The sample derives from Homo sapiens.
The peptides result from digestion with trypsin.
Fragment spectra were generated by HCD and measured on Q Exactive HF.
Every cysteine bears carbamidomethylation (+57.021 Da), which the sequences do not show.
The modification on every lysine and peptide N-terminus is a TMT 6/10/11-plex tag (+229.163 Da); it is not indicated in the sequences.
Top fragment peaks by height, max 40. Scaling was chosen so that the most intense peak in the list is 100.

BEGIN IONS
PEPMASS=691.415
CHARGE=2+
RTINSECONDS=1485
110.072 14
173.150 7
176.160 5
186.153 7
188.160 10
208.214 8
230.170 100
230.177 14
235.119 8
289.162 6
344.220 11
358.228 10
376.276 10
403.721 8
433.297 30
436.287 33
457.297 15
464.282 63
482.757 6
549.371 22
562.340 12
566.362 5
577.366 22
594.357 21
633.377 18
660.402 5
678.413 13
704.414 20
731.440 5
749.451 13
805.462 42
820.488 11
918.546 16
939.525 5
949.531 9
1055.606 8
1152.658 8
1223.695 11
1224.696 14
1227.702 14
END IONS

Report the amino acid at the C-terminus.
Lysine [K].

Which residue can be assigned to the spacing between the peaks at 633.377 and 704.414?
The distance between the peaks is 71.037, which fits the residue mass of alanine (A), 71.037.

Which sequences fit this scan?
PHITAAEGK (firm, 99%)

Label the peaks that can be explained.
{"376.276": "y1", "433.297": "y2", "562.340": "y3", "633.377": "y4", "704.414": "y5", "805.462": "y6", "918.546": "y7", "1055.606": "y8", "464.282": "b2", "577.366": "b3", "678.413": "b4", "749.451": "b5", "820.488": "b6", "949.531": "b7", "660.402": "b4-H2O", "731.440": "b5-H2O", "436.287": "a2", "549.371": "a3", "110.072": "H immonium", "230.170": "tag ion"}

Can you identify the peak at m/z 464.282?
m/z 464.282 corresponds to b2, i.e. the first 2 residues (PH), charge 1+.

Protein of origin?
MICOS complex subunit MIC60 (IMMT, Q16891), residues 322 to 330.

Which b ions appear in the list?
b2, b3, b4, b5, b6 and b7.

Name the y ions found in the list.
y1, y2, y3, y4, y5, y6, y7 and y8.